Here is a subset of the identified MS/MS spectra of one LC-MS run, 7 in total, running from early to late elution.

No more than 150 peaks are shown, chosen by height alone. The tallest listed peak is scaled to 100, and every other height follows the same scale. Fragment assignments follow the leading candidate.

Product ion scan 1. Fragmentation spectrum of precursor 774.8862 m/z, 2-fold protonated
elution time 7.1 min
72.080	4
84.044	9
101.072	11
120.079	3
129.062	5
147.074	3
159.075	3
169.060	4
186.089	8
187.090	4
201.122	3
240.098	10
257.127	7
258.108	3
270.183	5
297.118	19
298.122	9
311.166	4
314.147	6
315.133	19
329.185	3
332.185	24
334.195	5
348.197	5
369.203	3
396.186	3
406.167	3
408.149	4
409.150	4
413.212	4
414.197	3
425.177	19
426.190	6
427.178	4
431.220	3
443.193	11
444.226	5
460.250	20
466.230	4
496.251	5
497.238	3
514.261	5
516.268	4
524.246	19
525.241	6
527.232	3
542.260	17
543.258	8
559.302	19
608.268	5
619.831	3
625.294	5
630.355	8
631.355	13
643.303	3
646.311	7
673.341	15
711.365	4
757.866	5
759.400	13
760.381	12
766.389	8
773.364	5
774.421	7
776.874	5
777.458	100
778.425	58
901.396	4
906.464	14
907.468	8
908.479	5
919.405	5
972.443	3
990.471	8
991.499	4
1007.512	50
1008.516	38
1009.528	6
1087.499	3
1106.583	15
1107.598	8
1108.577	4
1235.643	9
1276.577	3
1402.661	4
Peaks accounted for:
m/z 72.080: imm V
m/z 84.044: imm E-H2O
m/z 101.072: imm Q
m/z 120.079: imm F
m/z 159.075: a2
m/z 169.060: b2-H2O
m/z 186.089: int(GQ)
m/z 201.122: int(VT)
m/z 257.127: int(QQ)
m/z 297.118: b3-H2O
m/z 298.122: b3-H2O isotope
m/z 314.147: int(GQQ)
m/z 315.133: b3
m/z 413.212: int(GQQV)
m/z 425.177: b4-H2O
m/z 443.193: b4
m/z 460.250: y4
m/z 514.261: a5
m/z 524.246: b5-H2O
m/z 542.260: b5
m/z 543.258: b5 isotope
m/z 625.294: b6-H2O
m/z 630.355: y6
m/z 643.303: b6
m/z 673.341: y12-NH3++
m/z 759.400: y7
m/z 901.396: b8-H2O
m/z 906.464: y8
m/z 907.468: y8 isotope
m/z 908.479: y8 2nd isotope
m/z 919.405: b8
m/z 972.443: b9-H2O
m/z 1007.512: y9
m/z 1008.516: y9 isotope
m/z 1106.583: y10
m/z 1402.661: b13
Match: EGQQVTFEAVQGQK
Reliability: fairly confident, 90%
Error: -0.1 ppm; Bonds covered: 8 of 13; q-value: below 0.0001

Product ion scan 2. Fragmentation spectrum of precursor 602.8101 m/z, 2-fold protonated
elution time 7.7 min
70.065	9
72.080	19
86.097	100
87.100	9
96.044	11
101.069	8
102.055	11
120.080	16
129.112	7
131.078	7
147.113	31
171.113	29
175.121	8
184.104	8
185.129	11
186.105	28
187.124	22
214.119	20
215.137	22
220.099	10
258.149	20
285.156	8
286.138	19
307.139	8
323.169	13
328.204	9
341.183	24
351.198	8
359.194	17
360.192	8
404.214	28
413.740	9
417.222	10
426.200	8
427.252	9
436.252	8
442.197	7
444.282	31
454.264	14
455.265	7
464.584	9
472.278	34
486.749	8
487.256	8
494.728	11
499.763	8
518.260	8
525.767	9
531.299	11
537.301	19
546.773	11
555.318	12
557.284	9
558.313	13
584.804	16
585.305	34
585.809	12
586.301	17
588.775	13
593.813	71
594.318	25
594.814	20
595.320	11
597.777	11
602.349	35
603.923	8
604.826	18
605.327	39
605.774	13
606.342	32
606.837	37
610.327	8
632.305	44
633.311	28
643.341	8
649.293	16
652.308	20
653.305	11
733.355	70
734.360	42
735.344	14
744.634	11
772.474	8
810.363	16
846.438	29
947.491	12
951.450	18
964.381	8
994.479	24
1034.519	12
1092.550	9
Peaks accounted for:
m/z 70.065: imm P
m/z 86.097: imm L/I
m/z 87.100: imm L/I isotope
m/z 102.055: imm E
m/z 147.113: y1
m/z 171.113: b2
m/z 258.149: b3
m/z 341.183: b4-H2O
m/z 359.194: b4
m/z 404.214: y4
m/z 444.282: a5
m/z 454.264: b5-H2O
m/z 455.265: b5-H2O isotope
m/z 472.278: b5
m/z 555.318: b6-H2O
m/z 593.813: precursor-H2O++
m/z 594.318: precursor-H2O++ isotope
m/z 594.814: precursor-H2O++ 2nd isotope
m/z 595.320: precursor-H2O++ 3rd isotope
m/z 632.305: y6
m/z 633.311: y6 isotope
m/z 733.355: y7
m/z 734.360: y7 isotope
m/z 846.438: y8
m/z 947.491: y9
m/z 1034.519: y10
Match: LGSTLTPMGAEK
Reliability: confident, 98%
Error: -9.4 ppm; Bonds covered: 7 of 11; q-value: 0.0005

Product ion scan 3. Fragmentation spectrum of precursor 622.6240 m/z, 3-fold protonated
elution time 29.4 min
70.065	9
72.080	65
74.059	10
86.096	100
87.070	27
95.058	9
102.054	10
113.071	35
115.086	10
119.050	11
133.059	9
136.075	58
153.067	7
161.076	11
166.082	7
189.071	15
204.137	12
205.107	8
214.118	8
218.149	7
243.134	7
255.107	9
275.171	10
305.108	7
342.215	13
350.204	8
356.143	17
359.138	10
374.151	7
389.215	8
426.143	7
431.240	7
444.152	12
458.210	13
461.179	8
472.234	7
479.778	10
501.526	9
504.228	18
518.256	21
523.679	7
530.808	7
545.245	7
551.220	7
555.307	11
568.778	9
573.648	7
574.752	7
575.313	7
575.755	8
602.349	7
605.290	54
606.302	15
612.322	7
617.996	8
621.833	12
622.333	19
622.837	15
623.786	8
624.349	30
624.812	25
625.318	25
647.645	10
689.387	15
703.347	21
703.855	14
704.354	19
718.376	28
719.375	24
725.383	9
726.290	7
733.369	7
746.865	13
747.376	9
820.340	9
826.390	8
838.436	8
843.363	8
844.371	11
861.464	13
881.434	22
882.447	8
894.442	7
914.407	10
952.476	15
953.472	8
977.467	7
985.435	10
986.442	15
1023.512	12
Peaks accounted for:
m/z 70.065: imm P
m/z 72.080: imm V
m/z 74.059: y1++
m/z 86.096: imm L/I
m/z 102.054: imm E
m/z 136.075: imm Y
m/z 161.076: a2
m/z 189.071: b2
m/z 204.137: y2
m/z 275.171: y3
m/z 356.143: b4-H2O
m/z 374.151: b4
m/z 389.215: y4
m/z 444.152: b5-NH3
m/z 461.179: b5
m/z 518.256: y5
m/z 605.290: y6
m/z 703.347: y14++
m/z 703.855: y14++ isotope
m/z 704.354: y14++ 2nd isotope
m/z 718.376: y7
m/z 719.375: y7 isotope
m/z 726.290: b8-H2O
m/z 746.865: y15++
m/z 843.363: b9
m/z 881.434: y8
m/z 914.407: b10
m/z 952.476: y9
m/z 953.472: y9 isotope
m/z 985.435: b11
m/z 1023.512: y10
Match: GMNASPEGVAAYLSENAGK
Reliability: confident, 99%
Error: -6.6 ppm; Bonds covered: 13 of 18; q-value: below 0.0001

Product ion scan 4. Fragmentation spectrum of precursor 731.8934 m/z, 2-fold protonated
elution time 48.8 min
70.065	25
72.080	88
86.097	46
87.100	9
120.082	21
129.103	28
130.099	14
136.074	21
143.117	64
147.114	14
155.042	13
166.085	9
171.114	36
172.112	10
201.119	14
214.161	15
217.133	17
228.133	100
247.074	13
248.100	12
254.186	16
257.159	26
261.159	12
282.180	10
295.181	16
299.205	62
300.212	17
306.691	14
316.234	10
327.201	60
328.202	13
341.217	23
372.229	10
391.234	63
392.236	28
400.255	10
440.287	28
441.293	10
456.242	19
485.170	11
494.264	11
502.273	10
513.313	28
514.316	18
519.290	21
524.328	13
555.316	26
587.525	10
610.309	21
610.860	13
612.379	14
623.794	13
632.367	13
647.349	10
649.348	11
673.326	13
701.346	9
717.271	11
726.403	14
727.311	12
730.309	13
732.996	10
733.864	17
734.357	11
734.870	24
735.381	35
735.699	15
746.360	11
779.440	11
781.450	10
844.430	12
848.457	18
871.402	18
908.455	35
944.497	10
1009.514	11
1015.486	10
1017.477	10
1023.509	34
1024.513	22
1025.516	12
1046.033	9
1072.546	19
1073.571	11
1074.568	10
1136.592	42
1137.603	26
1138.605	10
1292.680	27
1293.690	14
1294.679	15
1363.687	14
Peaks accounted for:
m/z 70.065: imm P
m/z 72.080: imm V
m/z 86.097: imm L/I
m/z 87.100: imm L/I isotope
m/z 120.082: imm F
m/z 143.117: a2
m/z 147.114: y1
m/z 171.114: b2
m/z 228.133: b3
m/z 261.159: int(FI)
m/z 299.205: a4
m/z 327.201: b4
m/z 328.202: b4 isotope
m/z 341.217: int(AGVL)
m/z 391.234: y3
m/z 392.236: y3 isotope
m/z 440.287: b5
m/z 441.293: b5 isotope
m/z 502.273: y4-NH3
m/z 519.290: y4
m/z 555.316: b6
m/z 632.367: y5
m/z 779.440: y6
m/z 944.497: b9
m/z 1023.509: y8
m/z 1024.513: y8 isotope
m/z 1025.516: y8 2nd isotope
m/z 1072.546: b10
m/z 1136.592: y9
m/z 1137.603: y9 isotope
m/z 1138.605: y9 2nd isotope
m/z 1292.680: y11
m/z 1293.690: y11 isotope
Match: VAGVLDEFIQPFK
Reliability: confident, 99%
Error: -9.9 ppm; Bonds covered: 10 of 12; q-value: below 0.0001

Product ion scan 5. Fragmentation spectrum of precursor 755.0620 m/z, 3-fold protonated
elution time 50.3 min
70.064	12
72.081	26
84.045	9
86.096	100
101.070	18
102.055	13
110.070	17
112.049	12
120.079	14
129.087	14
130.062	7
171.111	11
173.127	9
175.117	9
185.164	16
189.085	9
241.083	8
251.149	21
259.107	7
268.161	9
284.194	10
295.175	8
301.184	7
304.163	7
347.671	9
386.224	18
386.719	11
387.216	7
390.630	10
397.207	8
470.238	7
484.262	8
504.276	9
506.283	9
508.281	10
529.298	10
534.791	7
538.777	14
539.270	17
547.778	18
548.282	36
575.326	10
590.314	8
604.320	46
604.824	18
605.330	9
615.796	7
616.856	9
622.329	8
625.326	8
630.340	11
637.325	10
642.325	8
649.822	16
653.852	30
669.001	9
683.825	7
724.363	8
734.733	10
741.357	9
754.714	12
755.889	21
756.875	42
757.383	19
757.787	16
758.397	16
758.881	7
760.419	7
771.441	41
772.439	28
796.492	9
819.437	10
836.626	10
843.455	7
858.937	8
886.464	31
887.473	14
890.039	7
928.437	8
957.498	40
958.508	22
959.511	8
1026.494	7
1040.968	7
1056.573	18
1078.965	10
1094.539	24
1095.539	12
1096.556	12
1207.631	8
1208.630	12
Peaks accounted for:
m/z 70.064: imm P
m/z 72.081: imm V
m/z 84.045: imm E-H2O
m/z 86.096: imm L/I
m/z 101.070: imm Q
m/z 102.055: imm E
m/z 110.070: imm H
m/z 175.117: y1
m/z 304.163: y2
m/z 386.224: y7++
m/z 504.276: y4
m/z 538.777: b10-H2O++
m/z 539.270: b10-NH3++
m/z 547.778: b10++
m/z 575.326: y5
m/z 604.320: b11++
m/z 604.824: b11++ isotope
m/z 605.330: b11++ 2nd isotope
m/z 637.325: b6
m/z 653.852: b12++
m/z 724.363: b7
m/z 771.441: y7
m/z 772.439: y7 isotope
m/z 819.437: b8-H2O
m/z 886.464: y8
m/z 887.473: y8 isotope
m/z 957.498: y9
m/z 958.508: y9 isotope
m/z 959.511: y9 2nd isotope
m/z 1056.573: y10
m/z 1094.539: b10
m/z 1095.539: b10 isotope
m/z 1207.631: b11
m/z 1208.630: b11 isotope
Match: IADHSISIQELVADPVASIER
Reliability: confident, 99%
Error: -9.4 ppm; Bonds covered: 11 of 20; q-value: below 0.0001

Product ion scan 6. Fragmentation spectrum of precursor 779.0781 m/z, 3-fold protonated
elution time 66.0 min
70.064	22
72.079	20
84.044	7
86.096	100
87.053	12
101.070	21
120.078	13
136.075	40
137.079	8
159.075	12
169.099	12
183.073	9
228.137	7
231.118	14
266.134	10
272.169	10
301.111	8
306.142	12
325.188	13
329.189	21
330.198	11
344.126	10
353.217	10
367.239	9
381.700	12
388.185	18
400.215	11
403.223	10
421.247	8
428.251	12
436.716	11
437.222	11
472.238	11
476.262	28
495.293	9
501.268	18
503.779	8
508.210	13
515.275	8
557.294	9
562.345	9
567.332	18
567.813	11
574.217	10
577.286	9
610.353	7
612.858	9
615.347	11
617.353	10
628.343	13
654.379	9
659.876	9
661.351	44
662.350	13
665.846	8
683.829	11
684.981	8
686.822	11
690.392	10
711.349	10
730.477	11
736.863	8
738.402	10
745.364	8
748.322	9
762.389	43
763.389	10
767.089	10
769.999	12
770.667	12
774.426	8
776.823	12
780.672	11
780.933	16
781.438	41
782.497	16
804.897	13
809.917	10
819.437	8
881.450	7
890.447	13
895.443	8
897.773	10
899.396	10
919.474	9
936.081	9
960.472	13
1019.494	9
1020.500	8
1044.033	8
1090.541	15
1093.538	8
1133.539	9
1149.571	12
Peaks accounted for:
m/z 70.064: imm P
m/z 84.044: imm E-H2O
m/z 86.096: imm L/I
m/z 101.070: imm Q
m/z 120.078: imm F
m/z 136.075: imm Y
m/z 137.079: imm Y isotope
m/z 272.169: y2
m/z 325.188: b3-H2O
m/z 329.189: y3
m/z 381.700: y7++
m/z 388.185: int(TQSA)
m/z 436.716: y8-H2O++
m/z 437.222: y8-H2O++ isotope
m/z 476.262: y4
m/z 501.268: b5
m/z 661.351: y6
m/z 662.350: y6 isotope
m/z 683.829: y12++
m/z 745.364: y7-NH3
m/z 762.389: y7
m/z 763.389: y7 isotope
m/z 804.897: y14++
m/z 890.447: y8
m/z 1019.494: y9
m/z 1020.500: y9 isotope
m/z 1090.541: y10
Match: ITQSALILEYLAEQTGQFGPR
Reliability: confident, 99%
Error: -4.1 ppm; Bonds covered: 11 of 20; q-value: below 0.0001

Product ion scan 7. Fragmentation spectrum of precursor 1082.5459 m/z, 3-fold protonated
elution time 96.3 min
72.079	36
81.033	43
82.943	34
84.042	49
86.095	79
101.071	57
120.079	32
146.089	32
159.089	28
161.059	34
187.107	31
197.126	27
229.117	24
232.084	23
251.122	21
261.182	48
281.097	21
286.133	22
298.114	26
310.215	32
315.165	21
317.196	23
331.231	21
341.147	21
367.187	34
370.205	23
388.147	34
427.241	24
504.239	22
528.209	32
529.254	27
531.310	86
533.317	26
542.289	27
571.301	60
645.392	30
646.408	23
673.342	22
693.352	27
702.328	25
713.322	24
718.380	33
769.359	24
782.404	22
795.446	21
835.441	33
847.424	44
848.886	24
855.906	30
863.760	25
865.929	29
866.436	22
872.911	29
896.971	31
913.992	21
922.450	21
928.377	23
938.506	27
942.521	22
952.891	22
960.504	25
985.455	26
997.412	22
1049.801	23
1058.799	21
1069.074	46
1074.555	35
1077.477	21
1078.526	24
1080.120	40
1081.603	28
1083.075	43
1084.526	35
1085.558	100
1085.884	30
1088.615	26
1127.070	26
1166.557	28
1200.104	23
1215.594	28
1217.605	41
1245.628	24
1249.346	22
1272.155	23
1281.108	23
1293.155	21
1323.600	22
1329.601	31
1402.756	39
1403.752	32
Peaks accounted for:
m/z 86.095: imm L/I
m/z 101.071: a2
m/z 120.079: imm F
m/z 159.089: imm W
m/z 331.231: y3
m/z 370.205: int(QQL)
m/z 531.310: y5
m/z 571.301: b6
m/z 718.380: b7
m/z 847.424: b8
m/z 960.504: b9
m/z 1088.615: y10
m/z 1200.104: y21++
m/z 1217.605: b12
m/z 1402.756: y12
m/z 1403.752: y12 isotope
Match: AGISELFELDAAEQQQLWQETTLLAEALK
Reliability: fairly confident, 90%
Error: -10.6 ppm; Bonds covered: 9 of 28; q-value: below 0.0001

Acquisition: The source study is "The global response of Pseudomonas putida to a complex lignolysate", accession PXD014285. Organism: Pseudomonas putida KT2440. Sample details: strain: KT2440; material: cell pellet; time: 10 hours. The protein sample was treated with trypsin for digestion. Instrument | 6550 iFunnel Q-TOF LC/MS.